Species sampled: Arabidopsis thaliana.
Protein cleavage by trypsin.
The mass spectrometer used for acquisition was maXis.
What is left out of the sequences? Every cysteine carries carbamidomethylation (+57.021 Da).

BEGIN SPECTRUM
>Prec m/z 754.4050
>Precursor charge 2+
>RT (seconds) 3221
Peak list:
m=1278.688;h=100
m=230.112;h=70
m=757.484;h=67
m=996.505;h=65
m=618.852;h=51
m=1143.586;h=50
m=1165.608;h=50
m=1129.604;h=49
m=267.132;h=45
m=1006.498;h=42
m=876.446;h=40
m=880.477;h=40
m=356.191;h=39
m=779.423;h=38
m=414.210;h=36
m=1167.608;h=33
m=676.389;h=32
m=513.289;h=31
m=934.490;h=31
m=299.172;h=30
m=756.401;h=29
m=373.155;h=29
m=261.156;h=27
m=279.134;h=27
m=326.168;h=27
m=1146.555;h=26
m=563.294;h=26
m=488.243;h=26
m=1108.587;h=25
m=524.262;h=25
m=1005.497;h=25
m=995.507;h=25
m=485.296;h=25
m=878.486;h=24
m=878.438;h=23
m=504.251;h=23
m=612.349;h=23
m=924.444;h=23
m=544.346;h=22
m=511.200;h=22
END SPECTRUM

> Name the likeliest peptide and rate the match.
TQLGIDTYDLLQK
How sure: 0.99

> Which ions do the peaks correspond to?
230.112 b2 | 299.172 QLG internal | 326.168 b3-NH3 | 779.423 y6 | 880.477 y7 | 995.507 y8 | 1108.587 y9 | 1165.608 y10 | 1278.688 y11

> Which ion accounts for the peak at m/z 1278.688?
m/z 1278.688 is assigned as y11, that is, the last 11 residues (LGIDTYDLLQK), charge 1+.

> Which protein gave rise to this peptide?
Probable transmembrane GTPase FZO-like, chloroplastic (FZL, Q1KPV0), residues 734 to 746; it is shared, with other genes numbering 2.

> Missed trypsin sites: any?
Zero.